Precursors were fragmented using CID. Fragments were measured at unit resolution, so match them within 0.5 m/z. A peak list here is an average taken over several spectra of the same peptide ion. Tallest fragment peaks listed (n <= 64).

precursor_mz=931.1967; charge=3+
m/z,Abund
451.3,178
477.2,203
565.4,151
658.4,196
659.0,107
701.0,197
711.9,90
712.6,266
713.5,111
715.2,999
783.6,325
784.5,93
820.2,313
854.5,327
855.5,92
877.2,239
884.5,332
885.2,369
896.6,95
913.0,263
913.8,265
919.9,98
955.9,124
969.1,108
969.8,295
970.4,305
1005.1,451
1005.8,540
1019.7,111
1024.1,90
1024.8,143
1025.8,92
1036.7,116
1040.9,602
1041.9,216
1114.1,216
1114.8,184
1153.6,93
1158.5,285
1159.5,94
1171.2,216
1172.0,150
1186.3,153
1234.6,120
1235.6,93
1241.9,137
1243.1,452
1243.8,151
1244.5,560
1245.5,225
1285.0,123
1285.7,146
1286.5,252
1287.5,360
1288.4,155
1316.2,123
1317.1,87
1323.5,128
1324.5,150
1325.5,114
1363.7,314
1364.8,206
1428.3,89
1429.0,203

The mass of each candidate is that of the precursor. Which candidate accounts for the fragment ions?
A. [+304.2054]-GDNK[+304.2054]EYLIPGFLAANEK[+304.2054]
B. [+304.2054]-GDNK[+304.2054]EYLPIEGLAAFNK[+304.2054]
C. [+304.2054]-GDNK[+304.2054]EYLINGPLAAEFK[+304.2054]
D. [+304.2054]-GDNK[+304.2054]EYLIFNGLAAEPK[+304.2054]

Answer: B

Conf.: 99%
Ions assigned: 451.3 [y1], 477.2 [b2], 565.4 [y2], 658.4 [b6^2], 712.6 [y3], 713.5 [y3+i], 715.2 [b7^2], 783.6 [y4], 784.5 [y4+i], 820.2 [b9^2], 854.5 [y5], 855.5 [y5+i], 884.5 [b10^2], 885.2 [y13^2], 913.0 [b11^2], 969.8 [b12^2], 1005.1 [b13^2], 1024.8 [y7], 1025.8 [y7+i], 1040.9 [b14^2], 1114.1 [b15^2], 1153.6 [y8], 1158.5 [y15^2], 1171.2 [b16^2], 1363.7 [y10], 1364.8 [y10+i], 1429.0 [b7]